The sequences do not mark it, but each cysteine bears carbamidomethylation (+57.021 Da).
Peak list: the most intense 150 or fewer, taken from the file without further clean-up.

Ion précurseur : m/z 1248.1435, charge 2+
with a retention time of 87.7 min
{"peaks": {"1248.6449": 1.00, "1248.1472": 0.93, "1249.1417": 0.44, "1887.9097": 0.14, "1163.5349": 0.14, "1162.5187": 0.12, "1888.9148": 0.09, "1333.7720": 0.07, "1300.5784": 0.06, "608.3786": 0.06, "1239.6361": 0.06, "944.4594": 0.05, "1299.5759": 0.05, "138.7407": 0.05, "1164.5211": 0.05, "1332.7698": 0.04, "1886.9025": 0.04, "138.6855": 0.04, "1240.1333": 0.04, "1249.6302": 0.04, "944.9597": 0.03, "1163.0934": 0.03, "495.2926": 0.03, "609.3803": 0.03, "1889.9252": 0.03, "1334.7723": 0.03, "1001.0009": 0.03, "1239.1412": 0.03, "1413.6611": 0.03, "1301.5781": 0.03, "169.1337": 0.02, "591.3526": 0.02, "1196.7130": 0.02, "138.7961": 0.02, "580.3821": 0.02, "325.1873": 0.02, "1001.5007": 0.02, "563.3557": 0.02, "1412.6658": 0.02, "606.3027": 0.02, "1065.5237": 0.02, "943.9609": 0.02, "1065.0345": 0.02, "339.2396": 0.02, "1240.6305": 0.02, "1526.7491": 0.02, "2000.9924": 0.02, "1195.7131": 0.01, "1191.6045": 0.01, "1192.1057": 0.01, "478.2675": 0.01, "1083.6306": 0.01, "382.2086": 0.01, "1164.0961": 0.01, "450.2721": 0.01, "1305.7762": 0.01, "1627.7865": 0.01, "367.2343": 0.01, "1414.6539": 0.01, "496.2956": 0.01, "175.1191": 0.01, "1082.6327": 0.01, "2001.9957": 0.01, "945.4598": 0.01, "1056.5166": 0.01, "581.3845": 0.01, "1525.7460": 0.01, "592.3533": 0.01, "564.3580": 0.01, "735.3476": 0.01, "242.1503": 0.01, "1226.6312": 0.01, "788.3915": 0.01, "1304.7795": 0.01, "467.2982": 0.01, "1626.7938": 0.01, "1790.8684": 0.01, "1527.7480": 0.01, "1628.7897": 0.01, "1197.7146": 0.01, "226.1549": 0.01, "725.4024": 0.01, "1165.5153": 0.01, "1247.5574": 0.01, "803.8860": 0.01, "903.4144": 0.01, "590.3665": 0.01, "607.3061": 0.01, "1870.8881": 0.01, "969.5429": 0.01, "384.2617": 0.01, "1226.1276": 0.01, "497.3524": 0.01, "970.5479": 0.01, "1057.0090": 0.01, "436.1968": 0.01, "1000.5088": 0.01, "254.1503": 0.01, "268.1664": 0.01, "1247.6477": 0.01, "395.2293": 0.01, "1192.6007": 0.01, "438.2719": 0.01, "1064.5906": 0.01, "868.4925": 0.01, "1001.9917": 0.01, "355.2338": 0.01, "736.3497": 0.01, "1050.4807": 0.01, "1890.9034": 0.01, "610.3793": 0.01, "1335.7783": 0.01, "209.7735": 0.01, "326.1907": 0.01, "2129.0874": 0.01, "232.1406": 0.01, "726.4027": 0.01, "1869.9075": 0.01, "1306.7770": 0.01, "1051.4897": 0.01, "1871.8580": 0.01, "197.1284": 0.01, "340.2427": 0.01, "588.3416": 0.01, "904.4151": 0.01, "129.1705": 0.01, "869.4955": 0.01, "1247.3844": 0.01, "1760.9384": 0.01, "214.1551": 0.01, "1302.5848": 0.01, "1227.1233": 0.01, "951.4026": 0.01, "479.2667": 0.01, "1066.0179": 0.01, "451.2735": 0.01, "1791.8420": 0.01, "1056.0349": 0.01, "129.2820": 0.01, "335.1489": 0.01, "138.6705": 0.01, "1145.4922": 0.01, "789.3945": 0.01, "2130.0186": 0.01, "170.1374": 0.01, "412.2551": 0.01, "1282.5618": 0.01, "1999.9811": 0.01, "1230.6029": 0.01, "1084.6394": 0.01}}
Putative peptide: no peptide assigned
Precursor neutral mass: 2494.272 Da

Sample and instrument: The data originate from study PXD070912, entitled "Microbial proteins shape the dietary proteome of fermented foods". Recorded for this sample: material: tempeh; extract: SDS lysate, S-Trap tryptic peptides. Protease for the digest: trypsin. Fragment spectra were generated by HCD and measured on Orbitrap Exploris 480.